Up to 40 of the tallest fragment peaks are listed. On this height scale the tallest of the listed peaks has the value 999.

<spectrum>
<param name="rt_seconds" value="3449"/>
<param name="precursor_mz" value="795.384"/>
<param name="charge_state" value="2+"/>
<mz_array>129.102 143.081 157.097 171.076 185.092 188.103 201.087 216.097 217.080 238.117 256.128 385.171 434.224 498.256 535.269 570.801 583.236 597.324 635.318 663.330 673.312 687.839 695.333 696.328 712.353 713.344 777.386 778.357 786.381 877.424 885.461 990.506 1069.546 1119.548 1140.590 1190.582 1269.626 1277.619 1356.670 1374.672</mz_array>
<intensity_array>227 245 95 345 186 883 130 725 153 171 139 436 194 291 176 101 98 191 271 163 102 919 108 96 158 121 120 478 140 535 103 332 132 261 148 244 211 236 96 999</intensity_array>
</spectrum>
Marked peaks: [(157.097, "PS-CO internal"), (185.092, "PS internal"), (188.103, "a2+"), (201.087, "AE internal"), (216.097, "b2+"), (217.080, "y2-H2O+"), (238.117, "PSA-H2O internal"), (256.128, "PSA internal"), (385.171, "PSAE internal"), (434.224, "y4+"), (498.256, "PSAEI internal"), (535.269, "y5+"), (583.236, "b6-NH3+"), (597.324, "PSAEIV internal"), (663.330, "y6+"), (687.839, "y13++"), (695.333, "b7-H2O+"), (713.344, "b7+"), (778.357, "y7+"), (786.381, "precursor-H2O++"), (877.424, "y8+"), (990.506, "y9+"), (1119.548, "y10+"), (1190.582, "y11+"), (1277.619, "y12+"), (1356.670, "y13-H2O+"), (1374.672, "y13+")]
ID: NTPSAEIVDQTKAES (confidence 99%)
PTMs: none | Formula: C65H108N18O28 | Matched intensity: 79% | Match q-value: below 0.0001 | Precursor neutral mass: 1588.753 Da | Stretches of unproven order: N1-T2, K12-S15

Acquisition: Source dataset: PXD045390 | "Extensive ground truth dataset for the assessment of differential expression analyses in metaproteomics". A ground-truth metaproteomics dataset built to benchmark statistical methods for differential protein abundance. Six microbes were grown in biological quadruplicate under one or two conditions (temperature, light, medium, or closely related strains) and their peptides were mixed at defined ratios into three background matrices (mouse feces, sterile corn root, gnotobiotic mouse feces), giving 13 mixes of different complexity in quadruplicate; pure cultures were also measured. Digested with trypsin. Measured on Orbitrap Exploris 480 (HCD).